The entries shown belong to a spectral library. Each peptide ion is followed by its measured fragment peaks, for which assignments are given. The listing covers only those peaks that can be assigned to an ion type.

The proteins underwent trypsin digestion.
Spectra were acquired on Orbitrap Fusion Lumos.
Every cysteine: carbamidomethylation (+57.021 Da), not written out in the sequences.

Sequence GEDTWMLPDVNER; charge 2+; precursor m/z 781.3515
102.054	18	imm. E
159.075	47	a2
159.091	86	imm. W
175.119	98	y1
187.071	69	b2
189.086	19	internal-DT-CO
213.087	22	internal-PD
217.082	56	internal-DT
260.137	25	internal-TW-CO
288.134	77	internal-TW
290.134	27	internal-WM-CO
302.097	51	b3
304.162	15	y2
312.154	15	internal-PDV
318.126	31	internal-WM
401.175	29	y3-NH3
403.148	111	b4
418.203	29	y3
419.172	18	internal-TWM
426.199	14	internal-PDVN
517.272	323	y4
555.238	14	internal-PDVNE
561.231	44	a5
571.212	76	b5-H2O
589.225	20	b5
615.273	18	y5-NH3
632.300	44	y5
702.257	32	b6-H2O
712.324	59	y6-NH3
720.259	14	b6
729.351	999	y6
815.341	20	b7-H2O
825.404	16	y7-NH3
842.434	462	y7
973.474	645	y8
1159.555	199	y9
1260.601	25	y10
Estimated confidence: very strong, 99%

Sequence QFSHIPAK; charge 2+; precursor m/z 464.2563
101.070	52	a1
110.071	469	imm. H
120.080	55	imm. F
129.102	589	y1-H2O
130.086	230	y1-NH3
141.102	61	internal-PA-CO
147.113	391	y1
169.097	87	internal-PA
218.149	203	y2
223.155	50	internal-HI-CO
225.097	68	internal-SH
248.139	95	a2
251.151	60	internal-HI
258.122	75	b2-H2O
259.108	58	b2-NH3
283.178	45	y5²⁺
297.192	70	y3-H2O
315.202	999	y3
338.183	138	internal-SHI
345.156	51	b3-H2O
347.172	84	b6-NH3²⁺
372.167	47	internal-FSH
428.288	107	y4
455.254	135	p-H2O²⁺
482.216	254	b4-H2O
483.198	465	b4-NH3
595.299	159	b5-H2O
596.282	369	b5-NH3
652.375	162	y6
693.331	104	b6-NH3
764.371	58	b7-NH3
799.443	45	y7
Estimated confidence: very strong, 99%

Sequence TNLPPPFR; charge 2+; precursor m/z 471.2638
175.119	274	y1
188.103	119	a2
198.087	353	b2-H2O
199.072	89	b2-NH3
216.097	850	b2
258.649	85	y4²⁺
307.175	243	y5²⁺
311.171	316	b3-H2O
312.151	80	b3-NH3
329.182	198	b3
419.242	104	y3
516.293	370	y4
596.318	68	y5-NH3
613.344	999	y5
Estimated confidence: strong, 95%

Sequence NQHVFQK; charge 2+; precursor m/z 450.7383
101.071	107	imm. Q
110.071	382	imm. H
120.081	232	imm. F
129.102	999	y1-H2O
130.086	429	y1-NH3
147.112	526	y1
209.140	218	internal-HV-CO
226.081	305	b2-NH3
237.133	340	internal-HV
258.143	263	y2-NH3
275.173	175	y2
362.159	161	b3-H2O
380.167	601	b3
422.240	481	y3
521.309	223	y4
626.298	329	b5
658.375	405	y5
Estimated confidence: very strong, 99%

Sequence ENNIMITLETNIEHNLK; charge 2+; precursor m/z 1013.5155
110.071	84	imm. H
200.139	154	internal-NI-CO
217.136	80	internal-IM-CO
226.082	260	b2-H2O
228.134	111	internal-NI
229.093	103	internal-NN
244.092	578	b2
245.130	79	internal-IM
252.109	132	internal-HN
340.124	607	b3-H2O
341.112	150	b3-NH3
342.178	110	internal-NNI
346.178	87	internal-MIT
357.213	62	y3-NH3
358.134	999	b3
365.194	75	internal-HNL
374.239	170	y3
443.224	250	a4
453.208	286	b4-H2O
454.197	155	b4-NH3
471.218	491	b4
494.274	65	y4-NH3
511.299	550	y4
585.232	137	b5-NH3
602.259	155	b5
622.326	74	y5-H2O
623.320	112	y5-NH3
640.341	360	y5
753.425	125	y6
867.467	149	y7
968.514	333	y8
1079.543	113	y9-H2O
1097.556	340	y9
1193.619	61	y10-NH3
1210.641	321	y10
1311.686	958	y11
1424.769	471	y12
1538.792	119	y13-NH3
1555.809	457	y13
Estimated confidence: very strong, 99%

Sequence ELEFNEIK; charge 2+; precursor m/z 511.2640
102.055	465	a1
120.081	489	imm. F
129.102	157	y1-H2O
130.086	192	y1-NH3
147.113	401	y1
215.139	912	a2
216.098	28	internal-NE-CO
225.123	348	b2-H2O
226.082	54	internal-NE-H2O
243.133	156	b2
244.092	280	internal-NE
249.123	44	internal-EF-CO
259.107	62	internal-EF-H2O
260.196	410	y2
262.119	112	internal-FN
277.117	35	internal-EF
354.165	184	b3-H2O
357.175	91	internal-NEI
371.228	227	y3-H2O
372.177	26	b3
373.147	168	internal-EFN-H2O
389.239	152	y3
391.159	354	internal-EFN
486.257	136	y4-NH3
501.234	30	b4-H2O
503.280	500	y4
520.202	196	internal-EFNE
615.277	24	b5-H2O
633.319	68	y5-NH3
650.349	999	y5
761.379	477	y6-H2O
779.392	960	y6
892.475	68	y7
Estimated confidence: very strong, 99%